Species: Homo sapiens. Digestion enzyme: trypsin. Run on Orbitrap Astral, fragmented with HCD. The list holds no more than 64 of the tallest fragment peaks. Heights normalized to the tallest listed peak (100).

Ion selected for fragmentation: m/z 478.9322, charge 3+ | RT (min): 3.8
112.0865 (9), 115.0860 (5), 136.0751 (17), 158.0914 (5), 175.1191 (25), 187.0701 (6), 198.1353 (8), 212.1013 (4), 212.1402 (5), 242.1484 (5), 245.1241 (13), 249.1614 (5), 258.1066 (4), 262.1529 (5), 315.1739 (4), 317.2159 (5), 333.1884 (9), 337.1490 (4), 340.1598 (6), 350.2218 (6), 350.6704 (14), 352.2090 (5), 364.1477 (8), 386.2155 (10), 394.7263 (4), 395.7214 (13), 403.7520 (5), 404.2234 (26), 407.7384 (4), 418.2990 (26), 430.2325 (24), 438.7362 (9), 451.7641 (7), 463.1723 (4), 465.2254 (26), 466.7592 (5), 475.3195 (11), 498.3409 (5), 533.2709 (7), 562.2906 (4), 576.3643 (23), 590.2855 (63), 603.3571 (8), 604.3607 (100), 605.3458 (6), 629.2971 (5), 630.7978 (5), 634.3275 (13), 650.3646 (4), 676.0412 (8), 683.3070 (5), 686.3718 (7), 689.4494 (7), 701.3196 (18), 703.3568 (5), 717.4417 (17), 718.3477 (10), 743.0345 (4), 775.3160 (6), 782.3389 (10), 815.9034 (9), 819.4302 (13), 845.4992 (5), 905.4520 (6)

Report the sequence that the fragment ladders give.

Neutral precursor mass: 1433.775 Da, from m/z 478.9322 at charge 3+.

In the y series, reading runs from the C-terminus and begins at water plus a proton (19.018):
y1 175.1191: +156.1013 = R
y2 262.1529: +87.0338 = S
y3 333.1884: +71.0355 = A
y4 404.2234: +71.0350 = A
y5 533.2709: +129.0475 = E
y6 590.2855: +57.0146 = G
y7 718.3477: +128.0622 = Q
Last y -> MH+ (whole peptide): 716.43 = residues not identified by this step

b-ion ladder, read starting at the N-terminus, from a single proton (1.007):
b1 418.2990: +417.2917 = L/I with the terminal +304.21
b2 475.3195: +57.0205 = G
b3 604.3607: +129.0412 = E
b4 717.4417: +113.0810 = L/I
b5 845.4992: +128.0575 = Q

The peptide comes out as (tmtpro)-LGELQGEAASR, calculated mass 1433.780 Da. Caveat: nothing in these steps tells L from I.

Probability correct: 0.99
Explained peaks:
112.0865  imm R-NH3
158.0914  y1-NH3
175.1191  y1
187.0701  int GE
242.1484  int LQ
245.1241  y2-NH3
258.1066  int GEA
262.1529  y2
315.1739  y3-H2O
333.1884  y3
350.6704  y7-H2O++
386.2155  y4-H2O
404.2234  y4
418.2990  b1
475.3195  b2
533.2709  y5
576.3643  a3
590.2855  y6
604.3607  b3
689.4494  a4
701.3196  y7-NH3
717.4417  b4
718.3477  y7
845.4992  b5